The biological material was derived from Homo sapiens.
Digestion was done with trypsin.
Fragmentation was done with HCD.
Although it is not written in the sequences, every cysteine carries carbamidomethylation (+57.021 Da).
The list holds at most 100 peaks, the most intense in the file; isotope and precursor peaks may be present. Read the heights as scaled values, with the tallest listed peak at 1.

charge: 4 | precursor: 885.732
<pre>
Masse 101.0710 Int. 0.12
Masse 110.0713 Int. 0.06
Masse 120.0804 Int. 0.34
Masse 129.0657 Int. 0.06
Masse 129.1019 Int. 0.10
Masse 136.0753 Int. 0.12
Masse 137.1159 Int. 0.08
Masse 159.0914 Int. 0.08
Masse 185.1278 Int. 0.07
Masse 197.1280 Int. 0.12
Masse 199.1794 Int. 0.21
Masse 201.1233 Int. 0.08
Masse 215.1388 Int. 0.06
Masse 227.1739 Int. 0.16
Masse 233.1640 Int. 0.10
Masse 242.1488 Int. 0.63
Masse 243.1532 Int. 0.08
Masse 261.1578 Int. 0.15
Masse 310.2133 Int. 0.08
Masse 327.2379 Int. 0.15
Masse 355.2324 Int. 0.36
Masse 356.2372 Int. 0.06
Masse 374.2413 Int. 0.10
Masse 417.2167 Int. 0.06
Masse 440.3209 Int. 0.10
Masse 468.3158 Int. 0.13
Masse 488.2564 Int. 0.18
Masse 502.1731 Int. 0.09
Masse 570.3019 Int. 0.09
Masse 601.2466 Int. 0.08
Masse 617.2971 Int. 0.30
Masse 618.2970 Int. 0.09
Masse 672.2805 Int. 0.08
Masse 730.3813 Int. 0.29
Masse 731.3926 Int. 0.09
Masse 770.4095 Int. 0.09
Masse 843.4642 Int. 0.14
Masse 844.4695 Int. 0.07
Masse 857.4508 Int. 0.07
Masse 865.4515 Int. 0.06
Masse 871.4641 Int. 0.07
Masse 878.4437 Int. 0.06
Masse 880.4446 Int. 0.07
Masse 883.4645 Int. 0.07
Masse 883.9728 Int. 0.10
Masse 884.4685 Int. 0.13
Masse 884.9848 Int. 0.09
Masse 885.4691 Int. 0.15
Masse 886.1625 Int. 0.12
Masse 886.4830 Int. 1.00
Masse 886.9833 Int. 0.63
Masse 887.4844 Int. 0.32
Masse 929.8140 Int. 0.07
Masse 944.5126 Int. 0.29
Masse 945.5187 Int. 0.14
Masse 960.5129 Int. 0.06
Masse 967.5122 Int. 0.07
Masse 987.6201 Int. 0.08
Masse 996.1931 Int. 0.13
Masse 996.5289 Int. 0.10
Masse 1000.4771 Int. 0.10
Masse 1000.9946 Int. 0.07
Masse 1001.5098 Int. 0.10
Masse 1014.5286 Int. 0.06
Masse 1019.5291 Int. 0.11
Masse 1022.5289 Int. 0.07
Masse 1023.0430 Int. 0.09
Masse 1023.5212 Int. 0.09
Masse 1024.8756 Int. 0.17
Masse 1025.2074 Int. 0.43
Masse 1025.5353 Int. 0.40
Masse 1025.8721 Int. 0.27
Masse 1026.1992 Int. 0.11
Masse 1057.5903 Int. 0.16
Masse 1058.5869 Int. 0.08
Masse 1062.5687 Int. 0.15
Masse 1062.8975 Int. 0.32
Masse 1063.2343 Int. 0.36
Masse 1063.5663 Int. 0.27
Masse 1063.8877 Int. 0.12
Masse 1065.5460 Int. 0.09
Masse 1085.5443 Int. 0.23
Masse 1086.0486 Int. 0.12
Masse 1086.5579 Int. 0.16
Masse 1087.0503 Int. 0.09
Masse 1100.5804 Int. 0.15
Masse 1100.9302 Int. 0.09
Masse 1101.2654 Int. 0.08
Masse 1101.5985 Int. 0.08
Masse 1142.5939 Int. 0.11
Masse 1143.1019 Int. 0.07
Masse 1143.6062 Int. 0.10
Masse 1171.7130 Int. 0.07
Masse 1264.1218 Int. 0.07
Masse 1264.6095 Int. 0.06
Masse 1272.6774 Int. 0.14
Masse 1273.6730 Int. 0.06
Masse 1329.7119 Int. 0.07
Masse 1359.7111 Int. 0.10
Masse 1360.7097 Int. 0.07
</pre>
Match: GALLLSSIELEELKAENEKLSSQITLLEAQNR (99%)
Intensity explained: 43%
Backbone bonds with an ion: 14 of 31
Protein match: Golgin subfamily B member 1 (GOLGB1, Q14789)
Location: 485-516
Order not shown by the fragments: G1-A2, S6-K14, A15-L20, S22-Q23, Q30-R32
Labelled peaks: 101.0710 -> a2; 129.0657 -> b2; 242.1488 -> b3; 243.1532 -> b3 iso1; 327.2379 -> a4; 355.2324 -> b4; 356.2372 -> b4 iso1; 417.2167 -> y3; 440.3209 -> a5; 468.3158 -> b5; 488.2564 -> y4; 617.2971 -> y5; 618.2970 -> y5 iso1; 730.3813 -> y6; 843.4642 -> y7; 844.4695 -> y7 iso1; 944.5126 -> y8; 945.5187 -> y8 iso1; 1022.5289 -> y18^2; 1024.8756 -> y27^3; 1025.2074 -> y27^3 iso1; 1025.5353 -> y27^3 iso2; 1025.8721 -> y27^3 iso3; 1057.5903 -> y9; 1058.5869 -> y9 iso1; 1062.5687 -> y28^3; 1062.8975 -> y28^3 iso1; 1063.2343 -> y28^3 iso2; 1063.5663 -> y28^3 iso3; 1272.6774 -> y11; 1273.6730 -> y11 iso1; 1359.7111 -> y12; 1360.7097 -> y12 iso1